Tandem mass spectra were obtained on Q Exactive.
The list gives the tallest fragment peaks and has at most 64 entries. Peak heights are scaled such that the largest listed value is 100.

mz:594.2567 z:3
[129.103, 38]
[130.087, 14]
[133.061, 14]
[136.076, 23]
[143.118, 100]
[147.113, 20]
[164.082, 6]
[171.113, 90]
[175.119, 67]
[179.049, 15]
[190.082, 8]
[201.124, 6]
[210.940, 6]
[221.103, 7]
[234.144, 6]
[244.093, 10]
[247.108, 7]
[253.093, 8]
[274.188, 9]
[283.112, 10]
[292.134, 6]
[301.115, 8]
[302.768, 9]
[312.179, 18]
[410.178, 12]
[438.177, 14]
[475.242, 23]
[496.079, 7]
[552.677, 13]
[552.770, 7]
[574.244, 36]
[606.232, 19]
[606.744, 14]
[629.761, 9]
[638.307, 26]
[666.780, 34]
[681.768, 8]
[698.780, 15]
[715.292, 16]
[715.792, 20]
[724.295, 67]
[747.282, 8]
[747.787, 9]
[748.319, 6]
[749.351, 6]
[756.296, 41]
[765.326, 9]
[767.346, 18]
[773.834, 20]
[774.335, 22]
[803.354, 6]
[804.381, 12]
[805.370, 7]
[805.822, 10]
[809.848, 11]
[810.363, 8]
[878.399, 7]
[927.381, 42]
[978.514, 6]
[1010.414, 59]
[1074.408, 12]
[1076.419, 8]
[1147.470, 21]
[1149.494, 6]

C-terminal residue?
Arginine, i.e. R.

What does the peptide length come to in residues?
Peptide length = 14 residues.

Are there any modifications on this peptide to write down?
Yes. Present: deamidation on N4, oxidation on M8 and carbamidomethylation on C9.

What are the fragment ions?
ion	m/z
a2	143.118
b2	171.113
y11-64^2	724.295
y1	175.119
y7-64	1010.414
y6	927.381
y11^2	756.296
y10-64^2	666.780
y4	638.307
Y immonium	136.076
y3	475.242
y12-64^2 M+1	774.335
y8-64	1147.470
y12-64^2	773.834
y5	767.346
y2	312.179
y10^2	698.780
internal-N(deam)GQH	438.177
y7	1074.408
y12^2	805.822
y11-17^2	747.787
internal-N(deam)GQ	301.115
y11-18^2	747.282

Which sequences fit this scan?
VAVN(deam)GQHM(ox)C(cam)EYYHR - very strong, 99%

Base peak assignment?
The peak at m/z 143.118 is the ion a2, which here means the first 2 residues (VA), charge 1+, minus CO.

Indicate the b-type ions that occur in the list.
b2.

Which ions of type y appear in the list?
y1, y2, y3, y4, y5, y6, y7, y10, y11 and y12.

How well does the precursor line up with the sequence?
The expected m/z is 594.2559, making the error +1.4 ppm.